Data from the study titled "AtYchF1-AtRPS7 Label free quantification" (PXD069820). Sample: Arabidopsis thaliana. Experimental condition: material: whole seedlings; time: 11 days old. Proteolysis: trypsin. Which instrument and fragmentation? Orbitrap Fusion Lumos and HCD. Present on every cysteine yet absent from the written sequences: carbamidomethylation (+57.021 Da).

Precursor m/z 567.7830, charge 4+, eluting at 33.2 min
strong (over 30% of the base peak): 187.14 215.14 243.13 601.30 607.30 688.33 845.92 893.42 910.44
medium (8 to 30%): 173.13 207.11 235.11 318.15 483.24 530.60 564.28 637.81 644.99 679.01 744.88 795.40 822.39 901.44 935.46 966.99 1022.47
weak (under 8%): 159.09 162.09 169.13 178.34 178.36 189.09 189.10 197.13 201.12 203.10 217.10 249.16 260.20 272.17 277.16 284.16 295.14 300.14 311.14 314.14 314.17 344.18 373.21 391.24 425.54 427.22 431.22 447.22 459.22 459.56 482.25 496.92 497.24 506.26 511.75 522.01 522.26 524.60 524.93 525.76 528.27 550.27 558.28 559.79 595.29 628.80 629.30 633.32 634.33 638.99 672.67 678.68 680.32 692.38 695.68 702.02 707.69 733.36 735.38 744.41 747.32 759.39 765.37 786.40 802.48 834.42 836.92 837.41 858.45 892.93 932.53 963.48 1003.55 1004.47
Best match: FSTIETTLTHSSPMSYGRPR
Estimated confidence: 99%
PTMs: none | Molecular formula: C98H154N28O32S | Theoretical neutral mass: 2267.1005 Da | Precursor mass error: +1.1 ppm | Explained intensity: 54% | Bonds covered: 12 of 19 | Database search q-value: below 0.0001 | Observed mass: 2267.103 Da
Assignments: y2 +PR at 272.17, y8 at 963.48, y8^2 at 482.25, y9^2 +S at 525.76, y11^2 +HS at 637.81, y11^3 at 425.54, y12^2 +T at 688.33, y12^3 at 459.22, y13^2 +L at 744.88, y13^3 at 496.92, y14^2 +T at 795.40, y14^3 at 530.60, y15^2 +T at 845.92, y15^3 at 564.28, y16^2 +E at 910.44, y16^3 at 607.30, y17^2 +I at 966.99, y17^3 at 644.99, y18^3 +T at 678.68, y19^3 +S at 707.69, b2 +FS at 235.11, y11-18^2 at 628.80, y11-17^2 at 629.30, y14-18^2 at 786.40, y15-18^2 at 836.92, y15-17^2 at 837.41, y16-18^2 at 901.44, b2-18 at 217.10, b3-18 at 318.15, a2 at 207.11, internal-TI-28 at 187.14, internal-ST at 189.09, internal-TI-18 at 197.13, internal-TT at 203.10, internal-TI at 215.14, internal-TIE at 344.18, y12^3 13C at 459.56, y18^3 13C at 679.01
Looks chimeric with: LEAGMQDMLK [z=2] - b2 at 243.13, y2 at 260.20, b3 at 314.17, y3 at 391.24, y4 at 506.26, y5 at 634.33, y6 at 765.37, y7 at 822.39, y8 at 893.42, y9 at 1022.47